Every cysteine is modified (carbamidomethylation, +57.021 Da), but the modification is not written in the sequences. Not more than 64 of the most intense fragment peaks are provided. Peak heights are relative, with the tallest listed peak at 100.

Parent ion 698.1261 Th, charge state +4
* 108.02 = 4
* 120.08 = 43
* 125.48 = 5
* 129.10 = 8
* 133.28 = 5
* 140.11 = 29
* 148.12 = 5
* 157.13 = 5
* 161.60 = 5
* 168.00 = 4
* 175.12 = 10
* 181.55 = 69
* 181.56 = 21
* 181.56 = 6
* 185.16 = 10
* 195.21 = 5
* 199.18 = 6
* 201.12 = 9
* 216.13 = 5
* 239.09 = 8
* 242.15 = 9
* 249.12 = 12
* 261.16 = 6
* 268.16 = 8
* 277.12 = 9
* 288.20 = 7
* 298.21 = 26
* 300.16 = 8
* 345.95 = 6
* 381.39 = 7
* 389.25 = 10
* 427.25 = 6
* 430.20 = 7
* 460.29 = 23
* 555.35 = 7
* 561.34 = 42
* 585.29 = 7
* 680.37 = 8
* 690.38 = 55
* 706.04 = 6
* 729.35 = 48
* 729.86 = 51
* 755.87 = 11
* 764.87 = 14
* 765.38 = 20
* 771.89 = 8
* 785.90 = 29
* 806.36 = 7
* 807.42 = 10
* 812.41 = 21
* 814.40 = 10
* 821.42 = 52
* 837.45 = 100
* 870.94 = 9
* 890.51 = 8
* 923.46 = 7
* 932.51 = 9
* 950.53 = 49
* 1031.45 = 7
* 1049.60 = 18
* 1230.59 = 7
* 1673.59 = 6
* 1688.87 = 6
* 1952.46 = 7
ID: IK(prop)EDEDDKTVLDLAVVLFETATLR (prob. 0.85)
Modifications: propionylation on K2; Theoretical neutral mass: 2788.4746 Da; Error: +0.2 ppm; Bonds covered: 14 of 23; From protein: Endoplasmin (HSP90B1, P14625); Protein positions: 701-724; Order not fixed by the main ion series: I1-K2, D4-D12
Peak identities:
* 108.02 = 4 unassigned
* 120.08 = 43 imm F
* 125.48 = 5 unassigned
* 129.10 = 8 unassigned
* 133.28 = 5 unassigned
* 140.11 = 29 unassigned
* 148.12 = 5 unassigned
* 157.13 = 5 unassigned
* 161.60 = 5 unassigned
* 168.00 = 4 unassigned
* 175.12 = 10 y1
* 181.55 = 69 unassigned
* 181.56 = 21 unassigned
* 181.56 = 6 unassigned
* 185.16 = 10 unassigned
* 195.21 = 5 unassigned
* 199.18 = 6 unassigned
* 201.12 = 9 int. TV
* 216.13 = 5 unassigned
* 239.09 = 8 unassigned
* 242.15 = 9 unassigned
* 249.12 = 12 int. FE-CO
* 261.16 = 6 int. LF
* 268.16 = 8 unassigned
* 277.12 = 9 int. FE
* 288.20 = 7 y2
* 298.21 = 26 b2
* 300.16 = 8 int. DLA
* 345.95 = 6 unassigned
* 381.39 = 7 unassigned
* 389.25 = 10 y3
* 427.25 = 6 b3
* 430.20 = 7 unassigned
* 460.29 = 23 y4
* 555.35 = 7 unassigned
* 561.34 = 42 y5
* 585.29 = 7 unassigned
* 680.37 = 8 unassigned
* 690.38 = 55 y6
* 706.04 = 6 unassigned
* 729.35 = 48 b12²⁺
* 729.86 = 51 b12²⁺ 13C
* 755.87 = 11 unassigned
* 764.87 = 14 unassigned
* 765.38 = 20 unassigned
* 771.89 = 8 unassigned
* 785.90 = 29 b13²⁺
* 806.36 = 7 unassigned
* 807.42 = 10 unassigned
* 812.41 = 21 b14-H2O²⁺
* 814.40 = 10 unassigned
* 821.42 = 52 b14²⁺
* 837.45 = 100 y7
* 870.94 = 9 b15²⁺
* 890.51 = 8 unassigned
* 923.46 = 7 unassigned
* 932.51 = 9 y8-H2O
* 950.53 = 49 y8
* 1031.45 = 7 unassigned
* 1049.60 = 18 y9
* 1230.59 = 7 unassigned
* 1673.59 = 6 unassigned
* 1688.87 = 6 unassigned
* 1952.46 = 7 unassigned

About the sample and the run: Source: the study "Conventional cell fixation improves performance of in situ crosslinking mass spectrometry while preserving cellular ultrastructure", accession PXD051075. Species listed for the study: Escherichia coli and Homo sapiens. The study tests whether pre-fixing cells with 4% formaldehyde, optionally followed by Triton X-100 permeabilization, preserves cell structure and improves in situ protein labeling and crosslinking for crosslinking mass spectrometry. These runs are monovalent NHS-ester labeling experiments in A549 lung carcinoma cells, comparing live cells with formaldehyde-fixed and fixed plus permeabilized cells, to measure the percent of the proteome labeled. Experimental condition: strain: A549; material: cells; treatment: 4% formaldehyde fixation; dose: 1 mM labeling reagent; time: 30 min labeling; medium: Ham's F-12K with 10% FBS. For digestion, trypsin was used. Fragmentation was carried out by HCD, with Orbitrap Eclipse as the instrument.